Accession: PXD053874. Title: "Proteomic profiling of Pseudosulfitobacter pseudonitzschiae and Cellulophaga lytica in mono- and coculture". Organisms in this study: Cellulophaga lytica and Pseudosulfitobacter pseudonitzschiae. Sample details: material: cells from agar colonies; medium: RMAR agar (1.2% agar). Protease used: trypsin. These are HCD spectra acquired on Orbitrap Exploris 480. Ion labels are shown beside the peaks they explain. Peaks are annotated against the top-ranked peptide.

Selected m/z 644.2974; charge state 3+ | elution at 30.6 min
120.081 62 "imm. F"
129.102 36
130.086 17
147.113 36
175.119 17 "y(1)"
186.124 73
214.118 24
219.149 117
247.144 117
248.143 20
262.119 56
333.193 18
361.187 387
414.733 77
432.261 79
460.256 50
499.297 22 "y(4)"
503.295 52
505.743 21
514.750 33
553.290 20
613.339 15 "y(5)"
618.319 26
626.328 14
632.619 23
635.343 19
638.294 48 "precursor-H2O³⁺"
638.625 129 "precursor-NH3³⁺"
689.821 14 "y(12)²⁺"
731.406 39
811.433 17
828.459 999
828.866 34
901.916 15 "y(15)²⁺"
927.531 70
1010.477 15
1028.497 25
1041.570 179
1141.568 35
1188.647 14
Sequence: QFNYSADNINLNPNIR with a calcium ion in place of two protons (+37.947 Da) (unlocalised), probability 40%